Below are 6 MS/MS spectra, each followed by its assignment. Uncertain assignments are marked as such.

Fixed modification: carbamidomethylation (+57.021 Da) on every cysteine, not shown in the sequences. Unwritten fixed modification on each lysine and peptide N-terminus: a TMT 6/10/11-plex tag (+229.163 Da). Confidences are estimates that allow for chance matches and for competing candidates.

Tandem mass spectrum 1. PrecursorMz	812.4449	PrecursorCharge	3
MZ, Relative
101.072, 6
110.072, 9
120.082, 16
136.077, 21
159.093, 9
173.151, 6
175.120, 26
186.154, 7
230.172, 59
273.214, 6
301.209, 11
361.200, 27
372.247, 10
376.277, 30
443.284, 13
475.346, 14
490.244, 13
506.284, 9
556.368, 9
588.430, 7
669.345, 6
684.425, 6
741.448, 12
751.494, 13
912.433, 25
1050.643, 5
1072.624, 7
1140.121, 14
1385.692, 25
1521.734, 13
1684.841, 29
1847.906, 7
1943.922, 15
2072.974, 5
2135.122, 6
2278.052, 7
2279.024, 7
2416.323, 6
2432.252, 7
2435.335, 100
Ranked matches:
  AAALQGYATATDLADYLVK with a sodium ion in place of a proton (+21.982 Da); the site is not settled | probable
Ion assignments: 376.277: y1, 475.346: y2, 588.430: y3, 751.494: y4, 1050.643: y7, 2135.122: y18, 301.209: b1, 372.247: b2, 443.284: b3, 556.368: b4, 684.425: b5, 741.448: b6, 1385.692: b12, 1684.841: b15, 1847.906: b16, 273.214: a1, 2435.335: precursor, 101.072: Q immonium, 136.077: Y immonium, 230.172: cleaved tag

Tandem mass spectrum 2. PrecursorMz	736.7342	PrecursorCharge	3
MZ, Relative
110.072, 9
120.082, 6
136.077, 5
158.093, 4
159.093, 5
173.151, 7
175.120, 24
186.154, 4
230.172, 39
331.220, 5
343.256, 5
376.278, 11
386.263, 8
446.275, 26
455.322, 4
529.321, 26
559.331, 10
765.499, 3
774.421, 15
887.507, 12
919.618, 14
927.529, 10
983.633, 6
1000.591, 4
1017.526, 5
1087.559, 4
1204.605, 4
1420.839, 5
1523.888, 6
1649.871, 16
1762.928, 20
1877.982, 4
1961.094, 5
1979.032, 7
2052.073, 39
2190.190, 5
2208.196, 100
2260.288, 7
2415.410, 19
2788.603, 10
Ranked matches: not identified

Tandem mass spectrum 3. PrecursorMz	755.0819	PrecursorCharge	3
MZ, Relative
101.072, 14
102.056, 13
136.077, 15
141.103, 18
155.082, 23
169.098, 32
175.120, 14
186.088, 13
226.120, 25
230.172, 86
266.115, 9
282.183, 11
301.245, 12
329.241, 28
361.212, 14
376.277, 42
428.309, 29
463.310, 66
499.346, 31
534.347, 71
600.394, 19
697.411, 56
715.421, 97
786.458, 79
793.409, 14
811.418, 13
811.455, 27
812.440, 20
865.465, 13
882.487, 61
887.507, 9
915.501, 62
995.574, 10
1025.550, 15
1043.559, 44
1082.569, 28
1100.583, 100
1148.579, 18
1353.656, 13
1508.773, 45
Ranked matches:
  VVATDAQ[Deamidated]QGPALANYASK | secure
Formula: C94[13C]8H165N23[15N]2O32; Calculated monoisotopic mass: 2262.2262 Da; Matched intensity: 87%; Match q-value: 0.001; Residues whose order the peaks leave open: P10-A11
Ion assignments: 376.277: y1, 463.310: y2, 534.347: y3, 697.411: y4, 811.455: y5, 882.487: y6, 995.574: y7, 329.241: b1, 428.309: b2, 499.346: b3, 600.394: b4, 715.421: b5, 786.458: b6, 915.501: b7, 1043.559: b8, 1100.583: b9, 865.465: y6-NH3, 1025.550: b8-H2O, 1082.569: b9-H2O, 301.245: a1, 887.507: a7, 141.103: internal-PA-CO, 155.082: internal-GP, 169.098: internal-PA, 186.088: internal-QG, 226.120: internal-GPA, 282.183: internal-PAL, 101.072: Q immonium, 136.077: Y immonium, 230.172: cleaved tag

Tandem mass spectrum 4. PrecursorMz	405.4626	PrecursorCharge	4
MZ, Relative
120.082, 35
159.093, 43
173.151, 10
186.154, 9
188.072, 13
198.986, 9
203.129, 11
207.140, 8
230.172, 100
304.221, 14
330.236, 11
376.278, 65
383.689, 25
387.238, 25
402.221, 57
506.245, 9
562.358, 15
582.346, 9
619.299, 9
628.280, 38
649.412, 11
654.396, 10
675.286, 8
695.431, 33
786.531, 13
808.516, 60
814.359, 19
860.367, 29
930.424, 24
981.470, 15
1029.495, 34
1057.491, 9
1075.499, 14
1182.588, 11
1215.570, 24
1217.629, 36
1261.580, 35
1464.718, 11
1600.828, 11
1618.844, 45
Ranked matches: not identified

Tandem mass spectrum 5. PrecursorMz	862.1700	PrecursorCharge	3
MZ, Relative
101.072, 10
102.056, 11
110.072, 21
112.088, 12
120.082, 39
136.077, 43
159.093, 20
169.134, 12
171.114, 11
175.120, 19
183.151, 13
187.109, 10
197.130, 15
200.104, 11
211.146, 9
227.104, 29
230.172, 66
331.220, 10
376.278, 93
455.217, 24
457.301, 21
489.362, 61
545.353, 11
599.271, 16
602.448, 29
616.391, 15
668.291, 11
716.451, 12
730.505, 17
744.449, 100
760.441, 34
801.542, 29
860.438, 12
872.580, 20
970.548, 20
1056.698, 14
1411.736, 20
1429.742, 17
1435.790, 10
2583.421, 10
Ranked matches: unassigned

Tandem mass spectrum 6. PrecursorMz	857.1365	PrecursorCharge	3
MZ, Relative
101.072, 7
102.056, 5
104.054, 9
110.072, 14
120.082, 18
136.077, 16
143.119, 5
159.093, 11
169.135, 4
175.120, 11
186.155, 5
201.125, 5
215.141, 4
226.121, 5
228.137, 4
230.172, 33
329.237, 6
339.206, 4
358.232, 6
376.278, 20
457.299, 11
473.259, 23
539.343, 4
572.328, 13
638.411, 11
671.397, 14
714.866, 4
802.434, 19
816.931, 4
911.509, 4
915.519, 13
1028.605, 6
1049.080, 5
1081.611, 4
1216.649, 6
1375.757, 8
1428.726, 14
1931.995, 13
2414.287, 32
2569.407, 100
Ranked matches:
  GADVVMILLPDEQIADVYK + a sodium ion in place of a proton (+21.982 Da) (site open) | probable
Ion assignments: 376.278: y1, 539.343: y2, 638.411: y3, 1428.726: y10, 714.866: y10^2, 1049.080: y16^2, 358.232: b2, 473.259: b3, 572.328: b4, 671.397: b5, 802.434: b6, 915.519: b7, 1028.605: b8, 1375.757: b11, 1931.995: b16, 2569.407: precursor, 101.072: Q immonium, 102.056: E immonium, 104.054: M immonium, 136.077: Y immonium, 230.172: cleaved tag

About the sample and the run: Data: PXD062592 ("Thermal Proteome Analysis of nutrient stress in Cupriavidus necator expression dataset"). Sample organism: Cupriavidus necator H16. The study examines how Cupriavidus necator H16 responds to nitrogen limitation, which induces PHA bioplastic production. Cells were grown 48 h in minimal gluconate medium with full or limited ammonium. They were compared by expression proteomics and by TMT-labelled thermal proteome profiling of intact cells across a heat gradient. Cells lysed in urea or heated over a 30–100 °C gradient then lysed; tryptic digestion, TMT-10plex labelling for thermal profiling; nano-LC C18, 300 min gradient; Q Exactive positive mode, top-12 DDA HCD; MaxQuant search. Digestion: trypsin. What were the spectra measured on? Q Exactive. The software merged each recognised isotope cluster into one peak at charge 1.